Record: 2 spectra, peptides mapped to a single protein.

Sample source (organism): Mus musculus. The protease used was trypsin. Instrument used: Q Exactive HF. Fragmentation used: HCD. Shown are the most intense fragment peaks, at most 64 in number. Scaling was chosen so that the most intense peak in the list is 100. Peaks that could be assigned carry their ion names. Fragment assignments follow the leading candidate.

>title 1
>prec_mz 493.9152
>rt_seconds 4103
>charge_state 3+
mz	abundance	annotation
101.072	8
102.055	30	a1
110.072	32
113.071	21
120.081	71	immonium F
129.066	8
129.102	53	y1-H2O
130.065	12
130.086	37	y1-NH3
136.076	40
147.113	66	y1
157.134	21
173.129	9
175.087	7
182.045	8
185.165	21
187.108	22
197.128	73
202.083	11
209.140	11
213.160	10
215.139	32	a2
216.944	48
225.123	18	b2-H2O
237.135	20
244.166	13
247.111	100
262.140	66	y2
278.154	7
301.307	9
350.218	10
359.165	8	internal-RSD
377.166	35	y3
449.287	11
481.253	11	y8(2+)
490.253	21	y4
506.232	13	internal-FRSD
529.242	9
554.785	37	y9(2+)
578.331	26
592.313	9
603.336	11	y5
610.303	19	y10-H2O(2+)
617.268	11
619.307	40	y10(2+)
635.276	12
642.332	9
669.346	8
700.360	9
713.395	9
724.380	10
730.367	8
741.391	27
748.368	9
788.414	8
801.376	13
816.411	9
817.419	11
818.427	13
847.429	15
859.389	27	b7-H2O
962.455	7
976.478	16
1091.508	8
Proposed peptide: ELEFRSDLIDDK
Confidence: very high

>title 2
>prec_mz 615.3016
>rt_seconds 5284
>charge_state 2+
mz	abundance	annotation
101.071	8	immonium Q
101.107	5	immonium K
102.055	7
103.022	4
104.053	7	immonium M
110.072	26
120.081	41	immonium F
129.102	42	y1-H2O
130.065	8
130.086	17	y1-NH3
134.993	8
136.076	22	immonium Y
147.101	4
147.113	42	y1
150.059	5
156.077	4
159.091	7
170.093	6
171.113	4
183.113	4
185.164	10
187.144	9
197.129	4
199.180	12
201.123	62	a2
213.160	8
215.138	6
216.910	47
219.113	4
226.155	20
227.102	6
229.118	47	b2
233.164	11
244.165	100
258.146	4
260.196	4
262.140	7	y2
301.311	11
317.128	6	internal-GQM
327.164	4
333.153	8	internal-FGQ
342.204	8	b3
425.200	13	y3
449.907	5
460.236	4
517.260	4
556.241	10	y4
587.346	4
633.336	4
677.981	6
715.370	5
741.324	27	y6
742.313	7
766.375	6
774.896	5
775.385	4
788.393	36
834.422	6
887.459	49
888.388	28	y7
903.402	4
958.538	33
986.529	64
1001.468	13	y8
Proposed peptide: DLLFGQMYDK
Confidence: high

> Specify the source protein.
Vacuolar protein sorting-associated protein 8 homolog (Vps8, Q0P5W1).

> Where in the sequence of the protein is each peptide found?
ELEFRSDLIDDK (44-55), DLLFGQMYDK (593-602).

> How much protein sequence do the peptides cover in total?
Out of 1427 residues, 22; that is 2%.